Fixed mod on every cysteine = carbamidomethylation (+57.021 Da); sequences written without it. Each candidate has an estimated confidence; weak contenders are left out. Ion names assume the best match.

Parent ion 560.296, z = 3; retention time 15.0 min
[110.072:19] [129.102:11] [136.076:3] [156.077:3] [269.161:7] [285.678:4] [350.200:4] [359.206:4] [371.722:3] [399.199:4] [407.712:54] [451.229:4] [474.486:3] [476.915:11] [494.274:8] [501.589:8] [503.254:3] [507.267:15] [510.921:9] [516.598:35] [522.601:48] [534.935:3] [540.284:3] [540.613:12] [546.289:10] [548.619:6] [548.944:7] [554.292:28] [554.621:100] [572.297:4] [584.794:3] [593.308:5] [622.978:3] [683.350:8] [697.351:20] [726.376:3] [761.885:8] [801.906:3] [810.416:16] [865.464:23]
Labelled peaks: 110.072 H immonium, 269.161 y2, 285.678 b5²⁺, 350.200 b6²⁺, 399.199 b7-NH3²⁺, 407.712 b7²⁺, 451.229 b8²⁺, 494.274 y5, 554.292 parent-H2O³⁺, 554.621 parent-NH3³⁺, 584.794 b10-NH3²⁺, 593.308 b10²⁺, 697.351 b13-NH3²⁺, 726.376 y13²⁺, 761.885 y14²⁺, 865.464 y8
Best hit: RAVSREDSQRPGAHL 0.99
Mods: none | Chemical formula: C68H115N27O23 | Calculated monoisotopic mass: 1677.8659 Da | Intensity explained: 56% | Bonds covered: 8 of 14 | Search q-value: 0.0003 | Neutral mass: 1677.866 Da | Order not fixed by the main ion series: V3-R5, Q9-R10, P11-A13, H14-L15

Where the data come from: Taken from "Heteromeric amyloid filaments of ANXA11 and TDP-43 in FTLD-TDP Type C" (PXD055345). Sample species: Homo sapiens. The sample: material: prefrontal cortex, sarkosyl-insoluble filament extract; clinical group: FTLD-TDP type C; extract: sarkosyl-insoluble, chymotrypsin digest; fraction: 3. Digestion protease: chymotrypsin. Instrument used: Q Exactive Plus. Fragmentation used: HCD.